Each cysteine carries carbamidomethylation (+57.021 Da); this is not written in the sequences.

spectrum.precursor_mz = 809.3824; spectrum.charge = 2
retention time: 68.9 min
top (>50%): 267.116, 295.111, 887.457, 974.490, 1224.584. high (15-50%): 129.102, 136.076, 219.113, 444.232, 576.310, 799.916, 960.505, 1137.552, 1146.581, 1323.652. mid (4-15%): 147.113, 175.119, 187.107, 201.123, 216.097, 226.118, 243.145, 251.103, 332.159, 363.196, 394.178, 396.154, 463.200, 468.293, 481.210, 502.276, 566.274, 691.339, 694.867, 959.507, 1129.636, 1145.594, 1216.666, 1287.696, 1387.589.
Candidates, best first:
* YMVSYSPVDNVTSR (confident, 99%)
Chemical formula: C70H108N18O24S
Observed mass: 1616.750 Da
Order taken from the database: Y1-M2, P7-V8, N10-V11, T12-S13
Ion assignments: y1 +R 175.12; y3 +TS 363.20; y5 +NV 576.31; y6 +D 691.34; y8 +PV 887.46; y8++ 444.23; y9 +S 974.49; y10 +Y 1137.55; y11 +S 1224.58; y12 +V 1323.65; b2 +YM 295.11; b3 +V 394.18; b4 +S 481.21; b4-H2O 463.20; a2 267.12; VS internal 187.11; VT internal 201.12; SY internal 251.10; imm Y 136.08

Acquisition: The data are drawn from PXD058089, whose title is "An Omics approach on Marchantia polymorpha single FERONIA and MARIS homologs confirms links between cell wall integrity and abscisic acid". The biological material was derived from Marchantia polymorpha. Conditions of this sample: run type: fraction series; material: thallus with rhizoids; pooled conditions: Tak-1, Tak-2, Mpfer-1, Mpmri-1; extract: strong cation exchange fractionation; fraction: SCX fraction 7. Digestion: trypsin. Instrument = Q Exactive Plus; fragmentation = HCD.